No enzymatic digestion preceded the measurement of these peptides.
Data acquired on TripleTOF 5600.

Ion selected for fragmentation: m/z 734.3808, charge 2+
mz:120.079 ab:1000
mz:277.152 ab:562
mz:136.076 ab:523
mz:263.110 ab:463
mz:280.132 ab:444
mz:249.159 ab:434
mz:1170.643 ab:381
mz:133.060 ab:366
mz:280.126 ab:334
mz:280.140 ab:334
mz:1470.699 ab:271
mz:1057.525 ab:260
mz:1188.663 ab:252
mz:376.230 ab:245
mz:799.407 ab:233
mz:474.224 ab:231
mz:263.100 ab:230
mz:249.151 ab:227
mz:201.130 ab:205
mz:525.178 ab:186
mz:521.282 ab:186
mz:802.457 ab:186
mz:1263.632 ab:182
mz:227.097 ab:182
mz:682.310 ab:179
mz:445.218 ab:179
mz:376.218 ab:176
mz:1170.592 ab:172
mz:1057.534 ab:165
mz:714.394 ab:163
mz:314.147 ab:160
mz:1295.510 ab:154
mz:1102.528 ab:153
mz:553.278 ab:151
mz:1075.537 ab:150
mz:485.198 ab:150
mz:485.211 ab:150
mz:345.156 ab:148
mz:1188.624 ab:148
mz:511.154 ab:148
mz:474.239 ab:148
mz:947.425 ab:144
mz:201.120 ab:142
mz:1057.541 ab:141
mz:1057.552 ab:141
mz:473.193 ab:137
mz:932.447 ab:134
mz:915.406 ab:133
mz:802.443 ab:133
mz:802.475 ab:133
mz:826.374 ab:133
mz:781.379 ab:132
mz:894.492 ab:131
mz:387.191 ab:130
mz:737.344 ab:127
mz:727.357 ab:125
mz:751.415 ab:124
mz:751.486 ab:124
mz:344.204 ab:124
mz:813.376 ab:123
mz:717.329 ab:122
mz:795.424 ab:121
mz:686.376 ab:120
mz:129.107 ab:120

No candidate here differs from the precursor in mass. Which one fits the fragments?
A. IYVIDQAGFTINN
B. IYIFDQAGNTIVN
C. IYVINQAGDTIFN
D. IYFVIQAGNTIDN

Option C: IYVINQAGDTIFN. b and y ion matches: 3 for A, 2 for B, 8 for C and 2 for D.

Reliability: 99%
Assignments: 120.079 [imm(F)], 277.152 [b2], 136.076 [imm(Y)], 280.132 [y2], 249.159 [a2], 133.060 [y1], 263.100 [y2-NH3], 376.218 [b3], 1057.534 [b10-H2O], 314.147 [internal NQA], 1075.537 [b10], 1188.624 [b11], 802.443 [b7], 387.191 [internal GDTI], 737.344 [y7]